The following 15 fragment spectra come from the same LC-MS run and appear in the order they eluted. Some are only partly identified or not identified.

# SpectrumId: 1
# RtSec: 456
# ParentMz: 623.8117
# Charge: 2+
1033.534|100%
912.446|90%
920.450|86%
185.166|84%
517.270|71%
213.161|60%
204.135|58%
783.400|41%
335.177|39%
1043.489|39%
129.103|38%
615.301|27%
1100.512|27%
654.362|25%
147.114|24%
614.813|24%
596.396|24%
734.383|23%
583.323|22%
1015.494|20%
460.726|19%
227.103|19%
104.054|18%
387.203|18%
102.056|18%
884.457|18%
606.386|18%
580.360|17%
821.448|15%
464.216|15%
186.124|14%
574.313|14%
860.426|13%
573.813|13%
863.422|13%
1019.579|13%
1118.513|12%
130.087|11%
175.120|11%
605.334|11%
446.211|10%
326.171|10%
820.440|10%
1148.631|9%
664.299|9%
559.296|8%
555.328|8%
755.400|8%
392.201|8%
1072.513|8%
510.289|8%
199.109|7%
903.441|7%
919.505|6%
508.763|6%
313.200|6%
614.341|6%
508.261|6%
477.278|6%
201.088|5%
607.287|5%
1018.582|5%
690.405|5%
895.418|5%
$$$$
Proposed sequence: RTEPVAEEMGK 99%
Mass error: +5.2 ppm
Explained intensity: 47%
Cleavages seen: 7 of 10
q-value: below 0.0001
Species: Acididesulfobacillus acetoxydans
Assigned peaks: 102.056 is immonium E; 104.054 is immonium M; 129.103 is y1-H2O; 130.087 is y1-NH3; 147.114 is y1; 186.124 is y2-H2O; 204.135 is y2; 326.171 is int(EPV); 335.177 is y3; 387.203 is b3; 392.201 is b7²⁺; 446.211 is y4-H2O; 464.216 is y4; 555.328 is a5; 583.323 is b5; 614.813 is p-H2O²⁺; 615.301 is p-NH3²⁺; 654.362 is b6; 664.299 is y6; 783.400 is b7; 860.426 is y8; 884.457 is a8; 895.418 is b8-NH3; 912.446 is b8; 1015.494 is a9; 1043.489 is b9; 1072.513 is y10-H2O; 1100.512 is b10
Probable co-eluting peptide: VILGEEQSSKR (2+, m/z 623.35): 175.120 is y1; 213.161 is b2; 477.278 is y4; 734.383 is y6; 863.422 is y7; 920.450 is y8; 1033.534 is y9

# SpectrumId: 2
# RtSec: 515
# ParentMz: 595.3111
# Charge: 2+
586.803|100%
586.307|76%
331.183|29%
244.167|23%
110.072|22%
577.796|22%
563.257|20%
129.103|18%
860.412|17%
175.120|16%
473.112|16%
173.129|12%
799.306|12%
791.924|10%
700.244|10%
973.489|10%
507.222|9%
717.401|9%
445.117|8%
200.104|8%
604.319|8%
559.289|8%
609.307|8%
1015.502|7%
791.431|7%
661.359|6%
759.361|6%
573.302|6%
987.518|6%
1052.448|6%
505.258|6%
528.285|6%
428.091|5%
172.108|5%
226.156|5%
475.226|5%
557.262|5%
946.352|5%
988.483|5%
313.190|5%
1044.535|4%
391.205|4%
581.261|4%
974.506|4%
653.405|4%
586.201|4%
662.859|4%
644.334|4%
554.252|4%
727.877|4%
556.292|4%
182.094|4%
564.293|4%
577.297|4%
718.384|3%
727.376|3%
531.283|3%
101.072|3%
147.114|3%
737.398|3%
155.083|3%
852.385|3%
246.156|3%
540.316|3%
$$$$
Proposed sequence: QAITDRMQAR 99%
Mass error: +3.6 ppm
Explained intensity: 48%
Cleavages seen: 7 of 9
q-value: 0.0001
Species: Acididesulfobacillus acetoxydans
Assigned peaks: 101.072 is a1; 172.108 is a2; 175.120 is y1; 182.094 is b2-H2O; 200.104 is b2; 246.156 is y2; 313.190 is b3; 331.183 is y5²⁺; 505.258 is y4; 531.283 is y9²⁺; 586.307 is p-H2O²⁺; 586.803 is p-NH3²⁺; 644.334 is y5-NH3; 661.359 is y5; 759.361 is y6-NH3; 860.412 is y7-NH3; 973.489 is y8-NH3; 1015.502 is b9; 1044.535 is y9-NH3

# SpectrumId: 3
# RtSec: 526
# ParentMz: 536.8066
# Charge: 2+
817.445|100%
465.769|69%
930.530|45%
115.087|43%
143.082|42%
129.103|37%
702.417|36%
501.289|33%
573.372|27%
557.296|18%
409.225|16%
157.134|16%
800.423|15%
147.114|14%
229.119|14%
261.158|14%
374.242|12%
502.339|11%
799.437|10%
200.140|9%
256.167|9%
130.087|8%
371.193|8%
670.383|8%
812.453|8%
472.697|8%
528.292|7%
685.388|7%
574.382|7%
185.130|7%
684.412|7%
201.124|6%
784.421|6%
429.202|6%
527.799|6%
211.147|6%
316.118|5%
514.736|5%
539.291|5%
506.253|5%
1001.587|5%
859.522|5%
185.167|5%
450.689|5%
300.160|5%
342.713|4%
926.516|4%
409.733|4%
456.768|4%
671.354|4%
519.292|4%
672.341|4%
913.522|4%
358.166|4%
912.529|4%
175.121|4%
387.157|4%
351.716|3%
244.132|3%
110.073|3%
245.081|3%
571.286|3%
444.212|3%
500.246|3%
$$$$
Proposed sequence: AALDEAKLNK 99%
Mass error: +5.8 ppm
Explained intensity: 82%
Cleavages seen: 9 of 9
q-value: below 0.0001
Species: Acididesulfobacillus acetoxydans
Assigned peaks: 115.087 is a2; 129.103 is y1-H2O; 130.087 is y1-NH3; 143.082 is b2; 147.114 is y1; 157.134 is int(AL-CO); 185.130 is int(AL); 200.140 is int(AK); 201.124 is int(LD-CO); 229.119 is int(LD); 244.132 is y2-NH3; 256.167 is b3; 261.158 is y2; 316.118 is int(DEA); 351.716 is y6²⁺; 371.193 is b4; 374.242 is y3; 409.225 is y7²⁺; 429.202 is int(ALDE); 444.212 is int(DEAK); 456.768 is y8-H2O²⁺; 465.769 is y8²⁺; 501.289 is y9²⁺; 502.339 is y4; 527.799 is p-H2O²⁺; 528.292 is p-NH3²⁺; 573.372 is y5; 684.412 is y6-H2O; 685.388 is y6-NH3; 702.417 is y6; 799.437 is y7-H2O; 800.423 is y7-NH3; 812.453 is b8; 817.445 is y7; 912.529 is y8-H2O; 930.530 is y8

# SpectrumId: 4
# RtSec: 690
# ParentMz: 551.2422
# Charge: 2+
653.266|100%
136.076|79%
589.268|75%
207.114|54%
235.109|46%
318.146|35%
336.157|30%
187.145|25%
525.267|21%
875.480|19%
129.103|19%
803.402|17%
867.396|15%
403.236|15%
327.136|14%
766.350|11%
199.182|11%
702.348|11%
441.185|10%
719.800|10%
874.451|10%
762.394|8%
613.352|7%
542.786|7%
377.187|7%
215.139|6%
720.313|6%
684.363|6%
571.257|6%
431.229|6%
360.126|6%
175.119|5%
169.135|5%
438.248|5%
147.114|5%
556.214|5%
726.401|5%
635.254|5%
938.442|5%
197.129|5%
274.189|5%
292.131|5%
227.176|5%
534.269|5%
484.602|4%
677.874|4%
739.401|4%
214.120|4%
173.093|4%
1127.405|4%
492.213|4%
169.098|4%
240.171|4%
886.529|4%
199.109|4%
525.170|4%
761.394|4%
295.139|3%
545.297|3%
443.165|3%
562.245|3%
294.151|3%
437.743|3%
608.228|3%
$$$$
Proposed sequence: AYPSM(ox)DM(ox)VR 90%
Mass error: +6.1 ppm
Explained intensity: 23%
Cleavages seen: 3 of 8
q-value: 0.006
Species: Acididesulfobacillus acetoxydans
Assigned peaks: 136.076 is immonium Y; 175.119 is y1; 207.114 is a2; 235.109 is b2; 274.189 is y2
Probable co-eluting peptide: YATLPDM(ox)M(ox)K (2+, m/z 551.26): 147.114 is y1; 336.157 is b3; 441.185 is y3; 556.214 is y4; 653.266 is y5; 766.350 is y6; 867.396 is y7

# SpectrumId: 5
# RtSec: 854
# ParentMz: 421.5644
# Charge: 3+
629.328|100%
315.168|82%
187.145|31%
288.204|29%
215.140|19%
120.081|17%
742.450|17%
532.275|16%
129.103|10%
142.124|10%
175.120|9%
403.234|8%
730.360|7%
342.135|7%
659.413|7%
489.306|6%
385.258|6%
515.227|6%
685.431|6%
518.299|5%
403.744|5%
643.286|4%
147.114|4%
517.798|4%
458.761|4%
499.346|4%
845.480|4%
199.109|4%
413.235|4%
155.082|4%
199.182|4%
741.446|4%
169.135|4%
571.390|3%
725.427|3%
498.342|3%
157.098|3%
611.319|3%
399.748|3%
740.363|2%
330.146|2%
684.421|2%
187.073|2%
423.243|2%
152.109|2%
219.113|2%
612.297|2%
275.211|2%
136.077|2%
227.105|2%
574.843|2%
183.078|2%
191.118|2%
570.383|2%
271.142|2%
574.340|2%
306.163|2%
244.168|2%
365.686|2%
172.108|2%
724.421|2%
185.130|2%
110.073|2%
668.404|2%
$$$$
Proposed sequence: QAFADAGLDVKK 90%
Mass error: +3.7 ppm
Explained intensity: 14%
Cleavages seen: 6 of 11
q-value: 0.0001
Species: Acididesulfobacillus acetoxydans
Assigned peaks: 120.081 is immonium F; 129.103 is y1-H2O; 147.114 is y1; 172.108 is a2; 183.078 is b2-NH3; 275.211 is y2; 330.146 is b3-NH3; 423.243 is y8²⁺; 458.761 is y9²⁺; 489.306 is y4; 515.227 is b5-H2O; 643.286 is b7-H2O; 659.413 is y6; 845.480 is y8

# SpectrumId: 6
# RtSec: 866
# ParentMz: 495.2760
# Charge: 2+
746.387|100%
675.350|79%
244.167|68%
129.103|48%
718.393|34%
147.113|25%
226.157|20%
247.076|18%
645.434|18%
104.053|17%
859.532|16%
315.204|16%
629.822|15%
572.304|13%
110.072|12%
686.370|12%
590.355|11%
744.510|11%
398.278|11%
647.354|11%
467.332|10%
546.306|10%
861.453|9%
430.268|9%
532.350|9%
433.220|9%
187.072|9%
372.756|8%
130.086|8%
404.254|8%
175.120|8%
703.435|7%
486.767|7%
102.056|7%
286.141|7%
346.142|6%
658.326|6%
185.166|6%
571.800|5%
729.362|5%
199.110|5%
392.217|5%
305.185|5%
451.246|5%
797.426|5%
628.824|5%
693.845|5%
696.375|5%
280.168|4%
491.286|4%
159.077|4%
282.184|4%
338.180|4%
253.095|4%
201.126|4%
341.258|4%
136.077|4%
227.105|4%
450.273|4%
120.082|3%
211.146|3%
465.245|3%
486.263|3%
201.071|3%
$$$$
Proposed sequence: RFEIEAPK 99%
Mass error: +3.3 ppm
Explained intensity: 58%
Cleavages seen: 6 of 7
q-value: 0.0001
Species: Acididesulfobacillus acetoxydans
Assigned peaks: 102.056 is immonium E; 120.082 is immonium F; 129.103 is y1-H2O; 130.086 is y1-NH3; 147.113 is y1; 226.157 is y2-H2O; 244.167 is y2; 315.204 is y3; 338.180 is b5²⁺; 433.220 is b3; 486.767 is p-NH3²⁺; 546.306 is b4; 647.354 is a5; 658.326 is b5-NH3; 675.350 is b5; 686.370 is y6; 718.393 is a6; 729.362 is b6-NH3; 746.387 is b6
Probable co-eluting peptide: MDVLKVSAK (2+, m/z 495.79): 247.076 is b2; 305.185 is y3; 404.254 is y4; 532.350 is y5; 645.434 is y6; 859.532 is y8

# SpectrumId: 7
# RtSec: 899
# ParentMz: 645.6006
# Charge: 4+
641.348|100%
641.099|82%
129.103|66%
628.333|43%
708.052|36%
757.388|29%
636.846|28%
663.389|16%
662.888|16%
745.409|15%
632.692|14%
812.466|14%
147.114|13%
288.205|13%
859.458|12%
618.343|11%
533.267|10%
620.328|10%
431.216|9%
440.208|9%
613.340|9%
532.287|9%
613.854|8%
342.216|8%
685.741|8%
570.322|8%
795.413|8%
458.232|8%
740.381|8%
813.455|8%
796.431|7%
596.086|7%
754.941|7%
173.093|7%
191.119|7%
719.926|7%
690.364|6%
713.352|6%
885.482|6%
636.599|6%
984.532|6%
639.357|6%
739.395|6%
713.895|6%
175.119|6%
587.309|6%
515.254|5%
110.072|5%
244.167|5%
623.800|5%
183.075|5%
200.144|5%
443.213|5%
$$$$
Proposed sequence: EAKEPESGKDALGLAVVKHSGETVK 90%
Mass error: +5.1 ppm
Explained intensity: 62%
Cleavages seen: 12 of 24
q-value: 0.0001
Species: Acididesulfobacillus acetoxydans
Assigned peaks: 110.072 is immonium H; 129.103 is y1-H2O; 147.114 is y1; 173.093 is a2; 183.075 is b2-H2O; 440.208 is b4-H2O; 458.232 is b4; 613.340 is y24⁴⁺; 620.328 is y6; 632.692 is y19³⁺; 641.099 is p-H2O⁴⁺; 641.348 is p-NH3⁴⁺; 662.888 is y13²⁺; 663.389 is y13²⁺ M+1; 708.052 is y21³⁺; 713.352 is b14²⁺; 740.381 is b15-NH3²⁺; 754.941 is y15²⁺; 757.388 is y7; 812.466 is y16²⁺; 885.482 is y8; 984.532 is y9

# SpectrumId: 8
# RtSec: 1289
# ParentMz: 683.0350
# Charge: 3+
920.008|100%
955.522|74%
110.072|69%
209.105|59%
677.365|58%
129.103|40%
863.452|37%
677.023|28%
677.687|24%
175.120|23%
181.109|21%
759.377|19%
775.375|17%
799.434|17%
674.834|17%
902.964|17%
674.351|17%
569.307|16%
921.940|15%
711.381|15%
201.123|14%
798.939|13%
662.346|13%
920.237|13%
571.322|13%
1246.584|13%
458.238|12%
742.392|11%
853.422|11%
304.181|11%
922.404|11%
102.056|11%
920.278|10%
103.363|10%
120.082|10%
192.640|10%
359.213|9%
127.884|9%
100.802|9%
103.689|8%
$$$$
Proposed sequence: HAIELAWERGHTETLKR 90%
Mass error: +3.5 ppm
Explained intensity: 59%
Cleavages seen: 6 of 16
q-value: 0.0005
Species: Acididesulfobacillus acetoxydans
Assigned peaks: 102.056 is immonium E; 110.072 is immonium H; 175.120 is y1; 181.109 is a2; 209.105 is b2; 304.181 is b3-H2O; 677.023 is p-H2O³⁺; 677.365 is p-NH3³⁺; 742.392 is y12²⁺; 798.939 is y13²⁺; 799.434 is y13²⁺ M+1; 863.452 is y14²⁺; 920.008 is y15²⁺; 955.522 is y16²⁺

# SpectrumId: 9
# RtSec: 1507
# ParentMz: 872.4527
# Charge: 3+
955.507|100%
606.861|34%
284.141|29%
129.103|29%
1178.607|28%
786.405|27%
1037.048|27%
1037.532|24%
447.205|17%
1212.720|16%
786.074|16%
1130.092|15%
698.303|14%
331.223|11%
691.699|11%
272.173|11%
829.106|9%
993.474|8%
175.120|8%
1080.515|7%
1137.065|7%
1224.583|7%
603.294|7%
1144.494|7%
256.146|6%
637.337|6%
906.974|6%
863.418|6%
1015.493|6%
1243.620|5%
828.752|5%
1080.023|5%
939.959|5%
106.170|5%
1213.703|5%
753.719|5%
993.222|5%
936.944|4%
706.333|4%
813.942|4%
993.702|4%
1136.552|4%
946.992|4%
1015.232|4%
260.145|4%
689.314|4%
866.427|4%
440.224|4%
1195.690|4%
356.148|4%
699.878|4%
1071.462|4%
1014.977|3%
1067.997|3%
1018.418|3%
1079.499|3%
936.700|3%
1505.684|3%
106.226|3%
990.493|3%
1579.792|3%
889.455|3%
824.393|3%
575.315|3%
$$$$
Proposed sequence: MKPWYPGEVEADPETVKLVDRR 90%
Mass error: +5.7 ppm
Explained intensity: 59%
Cleavages seen: 10 of 21
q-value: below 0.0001
Species: Acididesulfobacillus acetoxydans
Assigned peaks: 175.120 is y1; 256.146 is int(PW-CO); 260.145 is b2; 284.141 is int(PW); 331.223 is y2; 447.205 is int(PWY); 606.861 is y10²⁺; 689.314 is b5-NH3; 699.878 is y12²⁺; 706.333 is b5; 753.719 is y19³⁺; 786.074 is y20³⁺; 786.405 is y20³⁺ M+1; 813.942 is y14²⁺; 866.427 is p-H2O³⁺; 906.974 is y16²⁺; 946.992 is y17-NH3²⁺; 955.507 is y17²⁺; 1037.048 is y18²⁺; 1130.092 is y19²⁺; 1178.607 is y20²⁺; 1195.690 is y10-NH3; 1212.720 is y10

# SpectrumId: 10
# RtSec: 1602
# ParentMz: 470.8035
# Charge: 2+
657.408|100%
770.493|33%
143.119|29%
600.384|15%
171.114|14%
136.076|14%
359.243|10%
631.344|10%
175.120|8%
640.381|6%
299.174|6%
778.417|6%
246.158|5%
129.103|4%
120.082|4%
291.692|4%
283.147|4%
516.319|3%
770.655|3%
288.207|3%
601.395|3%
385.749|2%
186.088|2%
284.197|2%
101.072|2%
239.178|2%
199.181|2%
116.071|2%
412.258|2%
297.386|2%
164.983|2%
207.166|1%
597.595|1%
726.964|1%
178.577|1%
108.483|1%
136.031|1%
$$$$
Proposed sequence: GLIGQIIAR 99%
Mass error: +6.3 ppm
Explained intensity: 76%
Cleavages seen: 6 of 8
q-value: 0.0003
Species: Acididesulfobacillus acetoxydans
Assigned peaks: 101.072 is immonium Q; 143.119 is a2; 171.114 is b2; 175.120 is y1; 186.088 is int(GQ); 246.158 is y2; 284.197 is b3; 299.174 is int(IGQ); 359.243 is y3; 385.749 is y7²⁺; 412.258 is int(LIGQ); 600.384 is y5; 640.381 is y6-NH3; 657.408 is y6; 770.493 is y7

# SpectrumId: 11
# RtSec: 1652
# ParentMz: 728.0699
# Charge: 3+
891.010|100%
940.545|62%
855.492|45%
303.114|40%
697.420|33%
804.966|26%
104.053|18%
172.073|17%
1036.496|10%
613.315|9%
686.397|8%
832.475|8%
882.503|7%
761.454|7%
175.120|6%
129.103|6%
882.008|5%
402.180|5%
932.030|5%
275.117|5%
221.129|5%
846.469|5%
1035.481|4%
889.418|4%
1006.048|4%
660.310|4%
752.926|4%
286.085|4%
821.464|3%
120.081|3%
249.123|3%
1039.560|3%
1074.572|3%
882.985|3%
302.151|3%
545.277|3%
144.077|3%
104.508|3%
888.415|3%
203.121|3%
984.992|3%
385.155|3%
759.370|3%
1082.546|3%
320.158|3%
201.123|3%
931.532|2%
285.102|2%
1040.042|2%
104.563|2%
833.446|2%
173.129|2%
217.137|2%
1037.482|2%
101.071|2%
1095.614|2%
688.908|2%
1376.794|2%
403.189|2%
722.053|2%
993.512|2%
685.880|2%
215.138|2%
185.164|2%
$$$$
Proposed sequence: NGMVATSQPLAAQAGLEVLRR 90%
Mass error: +8.7 ppm
Explained intensity: 73%
Cleavages seen: 8 of 20
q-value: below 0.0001
Species: Acididesulfobacillus acetoxydans
Assigned peaks: 101.071 is immonium Q; 104.053 is immonium M; 144.077 is a2; 172.073 is b2; 175.120 is y1; 275.117 is a3; 285.102 is b3-H2O; 286.085 is b3-NH3; 303.114 is b3; 385.155 is b4-NH3; 402.180 is b4; 688.908 is y13-NH3²⁺; 697.420 is y13²⁺; 761.454 is y14²⁺; 804.966 is y15²⁺; 855.492 is y16²⁺; 882.008 is y17-H2O²⁺; 882.503 is y17-NH3²⁺; 891.010 is y17²⁺; 931.532 is y18-H2O²⁺; 932.030 is y18-NH3²⁺; 940.545 is y18²⁺

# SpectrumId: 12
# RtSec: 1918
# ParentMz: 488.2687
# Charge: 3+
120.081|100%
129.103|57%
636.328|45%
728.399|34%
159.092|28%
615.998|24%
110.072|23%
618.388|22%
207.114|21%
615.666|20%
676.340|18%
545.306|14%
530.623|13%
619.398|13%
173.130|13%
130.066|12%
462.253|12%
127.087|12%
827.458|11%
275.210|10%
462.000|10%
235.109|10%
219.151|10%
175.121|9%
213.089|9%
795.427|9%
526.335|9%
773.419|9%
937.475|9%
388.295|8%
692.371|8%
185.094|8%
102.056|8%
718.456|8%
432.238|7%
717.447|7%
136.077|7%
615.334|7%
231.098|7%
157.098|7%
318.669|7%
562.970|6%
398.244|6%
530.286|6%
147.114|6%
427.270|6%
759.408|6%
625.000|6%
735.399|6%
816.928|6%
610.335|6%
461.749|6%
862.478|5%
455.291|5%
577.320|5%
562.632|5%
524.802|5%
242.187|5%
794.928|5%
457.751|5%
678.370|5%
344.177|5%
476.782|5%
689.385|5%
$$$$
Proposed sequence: AKGGLVSDVFGAWR 90%
Mass error: +7.8 ppm
Explained intensity: 33%
Cleavages seen: 6 of 13
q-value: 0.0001
Species: Acididesulfobacillus acetoxydans
Assigned peaks: 120.081 is immonium F; 159.092 is immonium W; 175.121 is y1; 318.669 is y5²⁺; 344.177 is y2-NH3; 427.270 is b5; 432.238 is y3; 526.335 is b6; 636.328 is y5; 728.399 is b8; 735.399 is y6; 827.458 is b9

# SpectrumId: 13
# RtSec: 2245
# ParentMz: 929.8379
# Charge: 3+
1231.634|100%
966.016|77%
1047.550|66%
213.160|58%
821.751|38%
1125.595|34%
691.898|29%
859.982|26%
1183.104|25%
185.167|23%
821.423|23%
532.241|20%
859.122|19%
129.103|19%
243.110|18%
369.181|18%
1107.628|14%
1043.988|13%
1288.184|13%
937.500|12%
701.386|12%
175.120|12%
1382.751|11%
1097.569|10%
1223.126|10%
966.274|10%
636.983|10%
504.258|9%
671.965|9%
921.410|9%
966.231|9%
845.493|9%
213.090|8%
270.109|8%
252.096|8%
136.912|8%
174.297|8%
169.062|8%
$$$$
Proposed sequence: LVLPDGVYPDGEVWFSGGKIDRVLR 90%
Mass error: +5.9 ppm
Explained intensity: 71%
Cleavages seen: 8 of 24
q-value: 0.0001
Species: Acididesulfobacillus acetoxydans
Assigned peaks: 175.120 is y1; 185.167 is a2; 213.090 is int(PD); 213.160 is b2; 270.109 is int(PDG); 369.181 is int(PDGV); 532.241 is int(PDGVY); 821.423 is y22³⁺; 821.751 is y22³⁺ M+1; 859.122 is y23³⁺; 859.982 is y15²⁺; 966.016 is y17²⁺; 1047.550 is y18²⁺; 1125.595 is y20²⁺; 1183.104 is y21²⁺; 1223.126 is y22-NH3²⁺; 1231.634 is y22²⁺; 1288.184 is y23²⁺

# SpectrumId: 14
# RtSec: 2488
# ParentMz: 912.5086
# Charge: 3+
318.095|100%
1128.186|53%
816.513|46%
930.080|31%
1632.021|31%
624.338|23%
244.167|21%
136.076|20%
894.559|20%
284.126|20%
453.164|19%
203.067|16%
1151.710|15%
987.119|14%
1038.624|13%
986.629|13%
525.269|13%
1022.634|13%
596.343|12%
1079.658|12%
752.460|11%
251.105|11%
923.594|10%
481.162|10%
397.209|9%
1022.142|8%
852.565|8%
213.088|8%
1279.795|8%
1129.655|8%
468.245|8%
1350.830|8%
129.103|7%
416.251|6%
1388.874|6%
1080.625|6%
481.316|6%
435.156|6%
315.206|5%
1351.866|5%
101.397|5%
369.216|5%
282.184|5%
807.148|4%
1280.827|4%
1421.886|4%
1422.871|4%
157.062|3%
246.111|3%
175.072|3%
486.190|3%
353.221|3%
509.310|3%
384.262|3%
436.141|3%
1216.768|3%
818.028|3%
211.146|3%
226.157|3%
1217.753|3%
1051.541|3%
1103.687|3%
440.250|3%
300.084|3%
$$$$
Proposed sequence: SDDYPDALAGVPLAAKLDAPILLTAPK 99%
Mass error: +9.0 ppm
Explained intensity: 76%
Cleavages seen: 19 of 26
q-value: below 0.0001
Species: Acididesulfobacillus acetoxydans
Assigned peaks: 129.103 is y1-H2O; 136.076 is immonium Y; 175.072 is a2; 203.067 is b2; 211.146 is int(PL); 213.088 is int(PD); 226.157 is y2-H2O; 244.167 is y2; 282.184 is int(PLA); 284.126 is int(PDA); 300.084 is b3-H2O; 315.206 is y3; 318.095 is b3; 353.221 is int(PLAA); 384.262 is int(LAAK); 397.209 is int(PDAL); 416.251 is y4; 453.164 is a4; 481.162 is b4; 481.316 is int(PLAAK); 525.269 is int(PDALAG); 816.513 is y16²⁺; 852.565 is y8; 894.559 is y18²⁺; 923.594 is y9; 930.080 is y19²⁺; 986.629 is y20²⁺; 1022.142 is y21²⁺; 1038.624 is y10; 1079.658 is y22²⁺; 1128.186 is y23²⁺; 1151.710 is y11; 1279.795 is y12; 1350.830 is y13; 1421.886 is y14; 1632.021 is y16

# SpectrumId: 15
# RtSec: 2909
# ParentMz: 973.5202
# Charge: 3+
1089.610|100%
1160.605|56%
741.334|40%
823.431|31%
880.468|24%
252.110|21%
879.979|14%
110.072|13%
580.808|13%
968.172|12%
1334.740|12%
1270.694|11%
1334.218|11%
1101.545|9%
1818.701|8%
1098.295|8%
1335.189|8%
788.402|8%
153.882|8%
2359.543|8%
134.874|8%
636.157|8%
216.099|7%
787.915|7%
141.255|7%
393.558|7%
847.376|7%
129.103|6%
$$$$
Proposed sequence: HNQVFDPPRELIQAIPGVEFVELDR 60%; or other 40%
Assigned peaks: 110.072 is immonium H; 252.110 is b2; 580.808 is y10²⁺; 741.334 is b6; 787.915 is b13²⁺; 823.431 is b14²⁺; 879.979 is b15²⁺; 1089.610 is y19²⁺; 1160.605 is y10; 1334.218 is y23²⁺

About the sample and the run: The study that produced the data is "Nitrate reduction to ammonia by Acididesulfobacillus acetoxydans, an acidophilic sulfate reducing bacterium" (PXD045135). The biological material was derived from Acididesulfobacillus acetoxydans. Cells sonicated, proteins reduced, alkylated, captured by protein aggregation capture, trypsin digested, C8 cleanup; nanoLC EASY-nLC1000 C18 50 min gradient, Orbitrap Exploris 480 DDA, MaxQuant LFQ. Sample details: strain: DSM 29876; material: cells; medium: anoxic basal medium with glycerol and yeast extract; time: mid-exponential phase; treatment: sulfate as electron acceptor (20 mM sulfate). The digesting enzyme was trypsin. Recorded with HCD fragmentation (instrument: Orbitrap Exploris 480).